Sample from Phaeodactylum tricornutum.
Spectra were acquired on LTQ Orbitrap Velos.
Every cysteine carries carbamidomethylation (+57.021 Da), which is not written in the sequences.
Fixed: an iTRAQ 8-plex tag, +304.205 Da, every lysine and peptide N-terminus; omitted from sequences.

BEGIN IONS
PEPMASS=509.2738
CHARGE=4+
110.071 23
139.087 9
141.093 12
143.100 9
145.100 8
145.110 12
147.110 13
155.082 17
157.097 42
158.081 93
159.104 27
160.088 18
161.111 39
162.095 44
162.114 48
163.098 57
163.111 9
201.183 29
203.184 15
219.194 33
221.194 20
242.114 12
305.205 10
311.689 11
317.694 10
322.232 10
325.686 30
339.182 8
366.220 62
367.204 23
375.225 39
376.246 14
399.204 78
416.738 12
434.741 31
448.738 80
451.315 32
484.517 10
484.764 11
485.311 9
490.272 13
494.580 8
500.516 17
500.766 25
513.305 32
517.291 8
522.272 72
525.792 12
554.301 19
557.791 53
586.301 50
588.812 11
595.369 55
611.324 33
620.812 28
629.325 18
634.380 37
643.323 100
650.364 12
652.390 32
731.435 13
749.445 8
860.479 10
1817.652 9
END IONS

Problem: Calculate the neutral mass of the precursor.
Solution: By the relation M = (m/z − 1.00728) × 4, M is 2033.066 Da.

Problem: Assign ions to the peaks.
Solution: y(1) +K 451.32 | y(3) +SG 595.37 | y(4) +G 652.39 | y(5) +P 749.45 | y(5)(2+) 375.23 | b(1) +A 376.25 | b(2) +H 513.31 | b(3) +H 650.36 | b(3)(2+) 325.69 | b(4)(2+) +M(ox) 399.20 | b(5)(2+) +V 448.74 | b(6)(2+) +F 522.27 | b(7)(2+) +A 557.79 | b(8)(2+) +G 586.30 | b(9)(2+) +N 643.32 | y(4)-H2O 634.38 | y(4)-H2O(2+) 317.69 | y(5)-H2O 731.44 | y(5)-H2O(2+) 366.22 | a(2) 485.31 | internal PG 155.08 | internal PGS 242.11 | immonium H 110.07

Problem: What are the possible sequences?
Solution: {"AHHM(ox)VFAGNPGSGK": "almost certain"}

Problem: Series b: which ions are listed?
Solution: b1, b2, b3, b4, b5, b6, b7, b8 and b9.

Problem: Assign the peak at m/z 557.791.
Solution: m/z 557.791 is assigned as b(7)(2+), that is, the first 7 residues (AHHMVFA), charge 2+.

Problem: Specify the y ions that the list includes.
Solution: y1, y3, y4 and y5.

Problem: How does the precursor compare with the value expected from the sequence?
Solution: Error -3.2 ppm vs. calculated m/z 509.2754.